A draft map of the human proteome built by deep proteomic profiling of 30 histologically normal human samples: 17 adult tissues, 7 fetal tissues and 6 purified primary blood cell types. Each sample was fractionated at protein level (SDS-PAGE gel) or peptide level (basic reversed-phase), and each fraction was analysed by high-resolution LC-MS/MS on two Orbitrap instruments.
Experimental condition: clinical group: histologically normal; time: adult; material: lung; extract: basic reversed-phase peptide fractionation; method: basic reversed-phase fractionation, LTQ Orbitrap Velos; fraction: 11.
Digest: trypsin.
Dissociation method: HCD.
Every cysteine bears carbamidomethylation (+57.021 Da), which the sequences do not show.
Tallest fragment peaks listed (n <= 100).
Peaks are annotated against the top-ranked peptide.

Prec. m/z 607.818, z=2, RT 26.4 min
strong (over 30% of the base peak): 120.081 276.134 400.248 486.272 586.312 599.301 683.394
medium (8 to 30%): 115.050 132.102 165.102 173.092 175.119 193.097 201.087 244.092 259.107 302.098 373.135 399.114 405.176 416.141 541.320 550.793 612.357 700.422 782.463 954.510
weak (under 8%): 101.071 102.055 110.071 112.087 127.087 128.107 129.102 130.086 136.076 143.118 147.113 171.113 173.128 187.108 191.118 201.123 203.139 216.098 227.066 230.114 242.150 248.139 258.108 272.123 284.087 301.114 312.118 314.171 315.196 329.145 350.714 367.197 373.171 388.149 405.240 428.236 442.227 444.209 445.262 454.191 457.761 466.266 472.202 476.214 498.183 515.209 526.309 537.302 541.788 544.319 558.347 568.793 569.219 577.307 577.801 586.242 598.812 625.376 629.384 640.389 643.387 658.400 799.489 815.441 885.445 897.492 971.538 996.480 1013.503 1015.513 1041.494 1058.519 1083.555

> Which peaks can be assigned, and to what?
* 175.119 = y1 +R
* 445.262 = y3 +NR
* 558.347 = y4 +L
* 629.384 = y5 +A
* 315.196 = y5++
* 700.422 = y6 +A
* 350.714 = y6++
* 799.489 = y7 +V
* 400.248 = y7++
* 457.761 = y8++ +D
* 971.538 = y9 +G
* 486.272 = y9++
* 550.793 = y10++ +E
* 115.050 = b1 +[+43.0058]-A
* 244.092 = b2 +E
* 301.114 = b3 +G
* 416.141 = b4 +D
* 515.209 = b5 +V
* 586.242 = b6 +A
* 428.236 = y3-NH3
* 541.320 = y4-NH3
* 612.357 = y5-NH3
* 683.394 = y6-NH3
* 782.463 = y7-NH3
* 897.492 = y8-NH3
* 954.510 = y9-NH3
* 1083.555 = y10-NH3
* 541.788 = y10-H2O++
* 216.098 = a2
* 598.812 = precursor-H2O++
* 599.301 = precursor-NH3++
* 143.118 = int. VA-CO
* 171.113 = int. VA
* 242.150 = int. VAA
* 272.123 = int. GDV
* 284.087 = int. EGD-H2O
* 302.098 = int. EGD
* 102.055 = imm. E
* 112.087 = imm. R-NH3

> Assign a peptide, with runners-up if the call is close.
  [+43.0058]-AEGDVAALNRR (confidence 99%)

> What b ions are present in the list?
b1, b2, b3, b4, b5 and b6.

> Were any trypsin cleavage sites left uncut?
After R10; 1 in total.

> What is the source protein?
Tropomyosin alpha-4 chain (TPM4, P67936), residues 45 to 55.

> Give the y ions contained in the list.
y1, y3, y4, y5, y6, y7, y8, y9 and y10.